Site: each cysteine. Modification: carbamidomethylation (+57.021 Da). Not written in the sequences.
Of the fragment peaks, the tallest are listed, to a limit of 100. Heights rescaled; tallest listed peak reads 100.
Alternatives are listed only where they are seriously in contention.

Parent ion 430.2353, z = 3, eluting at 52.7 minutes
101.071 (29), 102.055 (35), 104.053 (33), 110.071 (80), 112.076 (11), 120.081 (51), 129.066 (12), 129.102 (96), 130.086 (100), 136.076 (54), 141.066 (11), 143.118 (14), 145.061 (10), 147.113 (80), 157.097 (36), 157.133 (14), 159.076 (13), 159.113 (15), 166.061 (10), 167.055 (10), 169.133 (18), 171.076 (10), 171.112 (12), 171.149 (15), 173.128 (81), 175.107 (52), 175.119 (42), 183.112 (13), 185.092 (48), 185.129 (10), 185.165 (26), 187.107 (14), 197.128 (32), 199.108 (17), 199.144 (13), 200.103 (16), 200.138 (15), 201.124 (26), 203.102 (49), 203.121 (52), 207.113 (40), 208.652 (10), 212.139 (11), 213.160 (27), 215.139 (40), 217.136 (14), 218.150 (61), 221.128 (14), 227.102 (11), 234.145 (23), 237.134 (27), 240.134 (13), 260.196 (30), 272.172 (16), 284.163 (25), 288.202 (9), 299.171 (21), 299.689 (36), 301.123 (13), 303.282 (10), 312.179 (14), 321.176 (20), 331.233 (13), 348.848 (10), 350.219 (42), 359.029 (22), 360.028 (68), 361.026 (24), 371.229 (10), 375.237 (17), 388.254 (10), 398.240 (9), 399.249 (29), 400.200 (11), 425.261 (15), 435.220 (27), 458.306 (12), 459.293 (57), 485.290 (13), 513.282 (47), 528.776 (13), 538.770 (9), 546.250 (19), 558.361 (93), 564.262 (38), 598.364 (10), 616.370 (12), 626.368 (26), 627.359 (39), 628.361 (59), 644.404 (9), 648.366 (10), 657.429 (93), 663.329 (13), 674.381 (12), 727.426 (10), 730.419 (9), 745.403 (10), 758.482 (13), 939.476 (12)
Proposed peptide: IVHYLVENSSK, 99%
Mods: none; Formula: C58H93N15O18; Calculated mass: 1287.6823 Da; Matched intensity: 30%; Organism: Homo sapiens
Assignments: 147.113 (y1); 234.145 (y2); 321.176 (y3); 435.220 (y4); 564.262 (y5); 663.329 (y6); 939.476 (y8); 538.770 (y9(2+)); 213.160 (b2); 350.219 (b3); 513.282 (b4); 626.368 (b5); 129.102 (y1-H2O); 130.086 (y1-NH3); 546.250 (y5-H2O); 185.165 (a2); 485.290 (a4); 400.200 (int(VHY)); 102.055 (immonium E); 110.071 (immonium H); 136.076 (immonium Y)

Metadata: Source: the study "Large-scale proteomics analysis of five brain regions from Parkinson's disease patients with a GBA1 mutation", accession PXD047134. Taxonomy: Homo sapiens. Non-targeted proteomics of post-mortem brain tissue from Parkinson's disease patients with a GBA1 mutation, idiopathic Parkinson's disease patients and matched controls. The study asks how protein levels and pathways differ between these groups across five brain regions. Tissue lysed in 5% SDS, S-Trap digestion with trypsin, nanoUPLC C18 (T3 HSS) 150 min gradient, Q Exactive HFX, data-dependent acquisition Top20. Recorded for this sample: material: brain tissue; clinical group: idiopathic Parkinson's disease. Peptides were generated by digestion with trypsin. These are HCD spectra.